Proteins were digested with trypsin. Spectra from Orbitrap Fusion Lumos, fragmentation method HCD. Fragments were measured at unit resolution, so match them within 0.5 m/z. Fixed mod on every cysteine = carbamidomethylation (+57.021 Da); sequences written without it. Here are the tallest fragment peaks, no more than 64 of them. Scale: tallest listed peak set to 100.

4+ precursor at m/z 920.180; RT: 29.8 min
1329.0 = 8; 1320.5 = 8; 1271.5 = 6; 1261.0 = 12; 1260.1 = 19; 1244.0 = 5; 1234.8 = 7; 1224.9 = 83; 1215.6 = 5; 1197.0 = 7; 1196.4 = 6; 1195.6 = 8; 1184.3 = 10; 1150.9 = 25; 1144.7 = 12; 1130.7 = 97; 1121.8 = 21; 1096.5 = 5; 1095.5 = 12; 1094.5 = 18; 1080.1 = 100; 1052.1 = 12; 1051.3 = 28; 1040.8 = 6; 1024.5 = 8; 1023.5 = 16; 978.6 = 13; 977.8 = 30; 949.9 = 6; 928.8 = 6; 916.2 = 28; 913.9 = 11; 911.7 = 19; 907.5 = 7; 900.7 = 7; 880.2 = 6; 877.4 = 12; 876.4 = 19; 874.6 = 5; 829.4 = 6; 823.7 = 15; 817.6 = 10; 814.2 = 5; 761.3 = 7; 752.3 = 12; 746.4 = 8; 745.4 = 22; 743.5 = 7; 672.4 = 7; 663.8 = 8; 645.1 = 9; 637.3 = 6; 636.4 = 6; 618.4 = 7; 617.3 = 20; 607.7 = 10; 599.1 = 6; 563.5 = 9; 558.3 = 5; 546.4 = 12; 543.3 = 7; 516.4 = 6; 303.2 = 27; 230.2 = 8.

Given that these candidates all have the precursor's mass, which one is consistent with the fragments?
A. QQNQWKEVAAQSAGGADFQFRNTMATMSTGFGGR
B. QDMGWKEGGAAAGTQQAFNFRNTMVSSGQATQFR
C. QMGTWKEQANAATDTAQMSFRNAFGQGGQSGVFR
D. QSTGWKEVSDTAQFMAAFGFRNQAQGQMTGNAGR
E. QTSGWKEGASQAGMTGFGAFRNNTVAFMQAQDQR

Best fit: E
How many b and y ions match? 9 for A, 9 for B, 8 for C, 8 for D and 20 for E.

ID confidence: 99%
Ion assignments: [(230.2, "b2"), (303.2, "y2"), (546.4, "y4"), (617.3, "y5"), (618.4, "y5 isotope"), (645.1, "b13++"), (745.4, "y6"), (746.4, "y6 isotope"), (876.4, "y7"), (877.4, "y7 isotope"), (911.7, "y25+++"), (977.8, "y17++"), (1023.5, "y8"), (1024.5, "y8 isotope"), (1051.3, "y18++"), (1094.5, "y9"), (1095.5, "y9 isotope"), (1195.6, "y21++"), (1271.5, "b13-NH3")]